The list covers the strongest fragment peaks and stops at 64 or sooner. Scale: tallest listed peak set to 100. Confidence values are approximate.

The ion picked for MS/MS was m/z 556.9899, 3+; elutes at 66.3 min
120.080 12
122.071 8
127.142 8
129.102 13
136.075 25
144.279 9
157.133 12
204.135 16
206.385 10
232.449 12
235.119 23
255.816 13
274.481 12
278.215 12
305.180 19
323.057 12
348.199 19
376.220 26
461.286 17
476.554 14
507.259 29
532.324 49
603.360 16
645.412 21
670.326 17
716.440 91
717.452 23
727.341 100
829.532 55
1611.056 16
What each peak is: 129.102 = y1-H2O+, 136.075 = Imm-Y, 157.133 = a2+, 204.135 = y2+, 235.119 = PH internal, 305.180 = y3+, 376.220 = y4+, 461.286 = LPHI internal, 507.259 = y5+, 532.324 = b5+, 645.412 = b6+, 670.326 = y6+, 716.440 = b7+, 727.341 = y7+, 829.532 = b8+
Peptide: ALPHIIALIGYMATGK, probability 99%
PTMs: none | Formula: C78H129N19O19S | Intensity explained: 72% | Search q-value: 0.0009 | Protein: Shikimate kinase (aroK, E6MKB1) | Position in protein: 2-17 | Protein's organism: Pseudoramibacter alactolyticus | Observed mass: 1667.948 Da | Order not fixed by the main ion series: A1-I5, G15-K16

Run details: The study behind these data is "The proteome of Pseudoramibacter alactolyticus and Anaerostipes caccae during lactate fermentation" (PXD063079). The study covers Anaerostipes caccae and Pseudoramibacter alactolyticus. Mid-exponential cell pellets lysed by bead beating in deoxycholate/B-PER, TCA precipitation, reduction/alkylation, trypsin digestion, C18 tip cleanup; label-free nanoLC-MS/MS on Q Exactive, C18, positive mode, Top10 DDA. Conditions of this sample: material: cells; time: mid-exponential phase. Protein cleavage by trypsin. The fragmentation method was HCD, and the measurements were made on Q Exactive.